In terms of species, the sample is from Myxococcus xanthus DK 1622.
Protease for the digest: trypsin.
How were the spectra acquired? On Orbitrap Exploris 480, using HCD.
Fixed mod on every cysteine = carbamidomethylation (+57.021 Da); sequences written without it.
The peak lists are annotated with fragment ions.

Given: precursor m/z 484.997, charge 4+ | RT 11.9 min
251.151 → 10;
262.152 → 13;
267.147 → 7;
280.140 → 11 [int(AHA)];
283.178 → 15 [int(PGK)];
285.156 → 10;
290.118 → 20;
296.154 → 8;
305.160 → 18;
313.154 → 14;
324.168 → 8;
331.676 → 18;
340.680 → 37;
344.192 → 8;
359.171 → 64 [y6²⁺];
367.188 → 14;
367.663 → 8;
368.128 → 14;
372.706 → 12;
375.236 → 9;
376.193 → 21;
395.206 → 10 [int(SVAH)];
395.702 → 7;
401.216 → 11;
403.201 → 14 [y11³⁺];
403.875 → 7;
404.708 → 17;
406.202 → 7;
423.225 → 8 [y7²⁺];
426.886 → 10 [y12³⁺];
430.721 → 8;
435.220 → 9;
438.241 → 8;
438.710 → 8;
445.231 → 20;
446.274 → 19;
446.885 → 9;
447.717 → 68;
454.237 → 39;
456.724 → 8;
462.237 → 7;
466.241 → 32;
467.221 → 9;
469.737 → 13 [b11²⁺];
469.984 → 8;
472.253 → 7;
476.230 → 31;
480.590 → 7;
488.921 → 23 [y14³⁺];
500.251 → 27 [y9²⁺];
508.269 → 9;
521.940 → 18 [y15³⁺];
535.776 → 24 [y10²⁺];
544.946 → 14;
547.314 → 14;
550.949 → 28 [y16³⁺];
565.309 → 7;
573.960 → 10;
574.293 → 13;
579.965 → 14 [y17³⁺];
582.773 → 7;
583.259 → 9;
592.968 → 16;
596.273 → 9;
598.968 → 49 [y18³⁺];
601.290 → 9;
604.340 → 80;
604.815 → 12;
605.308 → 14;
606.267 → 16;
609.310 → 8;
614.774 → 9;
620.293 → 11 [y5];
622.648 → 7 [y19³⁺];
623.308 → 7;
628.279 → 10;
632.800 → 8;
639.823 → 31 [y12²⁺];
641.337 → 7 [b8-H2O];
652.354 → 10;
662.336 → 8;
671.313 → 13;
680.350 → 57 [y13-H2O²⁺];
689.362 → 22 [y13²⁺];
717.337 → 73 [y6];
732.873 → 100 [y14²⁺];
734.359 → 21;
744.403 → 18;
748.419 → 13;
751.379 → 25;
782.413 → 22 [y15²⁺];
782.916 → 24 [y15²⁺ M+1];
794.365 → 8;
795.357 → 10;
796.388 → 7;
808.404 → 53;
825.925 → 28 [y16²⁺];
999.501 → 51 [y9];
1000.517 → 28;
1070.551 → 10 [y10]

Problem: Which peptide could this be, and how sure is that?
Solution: AAGSSVSVAHAPGKPGEQMR
Probability correct: 0.99

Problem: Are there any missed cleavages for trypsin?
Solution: None present.

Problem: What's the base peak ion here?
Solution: The ion y14²⁺ gives the peak at m/z 732.873; it corresponds to the last 14 residues (SVAHAPGKPGEQMR), charge 2+.

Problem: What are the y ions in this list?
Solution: y5, y6, y7, y9, y10, y11, y12, y13, y14, y15, y16, y17, y18 and y19.